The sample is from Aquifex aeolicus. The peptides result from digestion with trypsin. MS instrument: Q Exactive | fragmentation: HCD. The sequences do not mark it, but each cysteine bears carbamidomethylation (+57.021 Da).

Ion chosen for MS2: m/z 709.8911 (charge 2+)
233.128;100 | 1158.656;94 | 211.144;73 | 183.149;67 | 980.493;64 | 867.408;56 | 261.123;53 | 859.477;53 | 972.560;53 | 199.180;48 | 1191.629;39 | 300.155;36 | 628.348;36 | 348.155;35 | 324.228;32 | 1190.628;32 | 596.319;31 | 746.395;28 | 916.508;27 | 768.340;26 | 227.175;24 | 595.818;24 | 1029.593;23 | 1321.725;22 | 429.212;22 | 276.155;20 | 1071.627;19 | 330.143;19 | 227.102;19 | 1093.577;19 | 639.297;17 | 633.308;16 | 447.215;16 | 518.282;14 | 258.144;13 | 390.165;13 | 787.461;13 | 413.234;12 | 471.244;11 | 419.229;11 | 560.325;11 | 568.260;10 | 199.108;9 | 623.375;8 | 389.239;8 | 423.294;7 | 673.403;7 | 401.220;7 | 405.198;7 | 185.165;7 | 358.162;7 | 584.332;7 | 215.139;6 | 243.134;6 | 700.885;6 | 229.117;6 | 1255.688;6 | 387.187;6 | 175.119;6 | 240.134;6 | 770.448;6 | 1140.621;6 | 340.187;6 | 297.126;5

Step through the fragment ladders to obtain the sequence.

With m/z 709.8911 and charge 2+, the precursor has a neutral mass of 1417.768 Da.

With water plus a proton (19.018) as the starting point, the y ladder from the C-terminus reads:
y2 276.155: +257.137 = tentatively E + K, or R + T, order unknown
y3 389.239: +113.084 = L/I
y4 518.282: +129.043 = E
y5 633.308: +115.026 = D
y6 746.395: +113.087 = L/I
y7 859.477: +113.082 = L/I
y8 972.560: +113.083 = L/I
y9 1071.627: +99.067 = V
y10 1158.656: +87.029 = S
y11 1321.725: +163.069 = Y
Last y -> MH+ (whole peptide): 97.05 = P

From a start of one proton (1.007), the b ions read from the N-terminal end:
b2 261.123: +260.116 = tentatively L/I + M(+15.99), or P + Y, order unknown
b3 348.155: +87.032 = S

These steps get as far as PYSVLLLDEL[257.137 Da], leaving the gaps open. L stands for leucine or isoleucine, which have the same mass.

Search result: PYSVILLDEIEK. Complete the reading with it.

- EK: calculated 257.138, observed 257.137
Peptide mass: 1417.770 Da (calculated).

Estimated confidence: 99%
Annotation: 233.128: a(2), 1158.656: y(10), 261.123: b(2), 859.477: y(7), 972.560: y(8), 199.180: internal IL-CO, 348.155: b(3), 746.395: y(6), 227.175: internal IL, 1321.725: y(11), 429.212: b(4)-H2O, 276.155: y(2), 1071.627: y(9), 330.143: b(3)-H2O, 633.308: y(5), 518.282: y(4), 258.144: y(2)-H2O, 471.244: internal LLDE, 389.239: y(3), 358.162: internal LDE, 215.139: internal EI-CO, 243.134: internal EI, 700.885: prec-H2O 2+, 229.117: internal LD